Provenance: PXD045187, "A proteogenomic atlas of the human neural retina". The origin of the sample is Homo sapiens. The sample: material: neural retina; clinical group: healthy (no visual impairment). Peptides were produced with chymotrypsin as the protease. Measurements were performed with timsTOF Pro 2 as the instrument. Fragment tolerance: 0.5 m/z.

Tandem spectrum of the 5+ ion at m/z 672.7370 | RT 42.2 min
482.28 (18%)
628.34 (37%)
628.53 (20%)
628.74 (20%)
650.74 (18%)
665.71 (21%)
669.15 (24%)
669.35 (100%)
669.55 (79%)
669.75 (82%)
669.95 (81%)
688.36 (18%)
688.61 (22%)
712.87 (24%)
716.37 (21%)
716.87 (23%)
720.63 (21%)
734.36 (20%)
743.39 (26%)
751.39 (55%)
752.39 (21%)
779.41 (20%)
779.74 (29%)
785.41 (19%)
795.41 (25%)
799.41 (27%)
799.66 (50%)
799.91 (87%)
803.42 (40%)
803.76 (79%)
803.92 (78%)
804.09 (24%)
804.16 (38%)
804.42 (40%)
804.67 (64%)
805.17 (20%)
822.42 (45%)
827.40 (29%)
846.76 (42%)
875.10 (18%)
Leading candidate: [Gln->pyro-Glu]-QLSGLQKQASAAEDRIRELEEAMAGERDKF
Confidence in the match: highly likely, 90%
Mods: cyclisation to pyroglutamate on the N-terminus; Formula: C141H231N43O50S; Calculated monoisotopic mass: 3358.6576 Da; Precursor error: -2.7 ppm; Matched intensity: 21%; Backbone bonds with an ion: 4 of 29; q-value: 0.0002; Taxon: Homo sapiens; Neutral mass: 3358.649 Da
Matched peaks: 482.28 (b5), 669.35 (precursor-H2O 5+), 734.36 (y6-NH3), 751.39 (y6), 752.39 (y6 iso1), 779.74 (b21 3+ or y20 3+), 803.42 (b22 3+), 822.42 (y7)